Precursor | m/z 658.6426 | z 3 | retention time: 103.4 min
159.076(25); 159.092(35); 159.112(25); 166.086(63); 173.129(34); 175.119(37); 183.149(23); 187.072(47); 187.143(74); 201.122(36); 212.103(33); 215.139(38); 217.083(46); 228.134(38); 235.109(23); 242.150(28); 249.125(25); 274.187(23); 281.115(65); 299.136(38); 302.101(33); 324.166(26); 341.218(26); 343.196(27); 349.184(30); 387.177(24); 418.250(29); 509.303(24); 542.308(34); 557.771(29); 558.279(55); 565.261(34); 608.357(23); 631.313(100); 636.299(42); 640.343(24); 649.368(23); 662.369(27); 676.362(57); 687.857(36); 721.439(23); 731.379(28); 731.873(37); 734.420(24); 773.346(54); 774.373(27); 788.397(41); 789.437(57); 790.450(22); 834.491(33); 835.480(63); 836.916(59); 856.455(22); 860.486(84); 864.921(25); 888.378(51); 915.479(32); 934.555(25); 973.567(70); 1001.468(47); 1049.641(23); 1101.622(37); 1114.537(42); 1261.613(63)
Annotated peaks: 175.119 [y1+ +R], 565.261 [y4+ +WTC], 636.299 [y5+ +A], 773.346 [y6+ +H], 387.177 [y6++], 888.378 [y7+ +D], 1001.468 [y8+ +I], 1114.537 [y9+ +L], 557.771 [y9++], 1261.613 [y10+ +F], 631.313 [y10++], 687.857 [y11++ +I], 731.379 [y12++ +S], 788.397 [y13++ +N], 836.916 [y14++ +P], 558.279 [y14+++], 187.072 [b2+ +AD], 302.101 [b3+ +D], 159.076 [a2+], 299.136 [internal PNS], 159.092 [imm(W)]
Rank 1: ADDPNSIFLIDHAWTCR, high, 99%
Modifications: none | Molecular formula: C87H128N24O27S | Matched intensity: 38% | Protein match: Tubulin tyrosine ligase-like family, member 12 (Ttll12, G3HXU0) | Residues: 122-138 | Order taken from the database: A1-D2, W14-C16

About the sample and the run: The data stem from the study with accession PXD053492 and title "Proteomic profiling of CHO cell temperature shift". Sample from Cricetulus griseus. Experimental condition: strain: CHO-K1 (monoclonal antibody producing); material: cells; medium: SFM-II; treatment: temperature shift to 31 °C. Digestion was done with trypsin. The instrument in this experiment was Orbitrap Eclipse; ions were fragmented by HCD.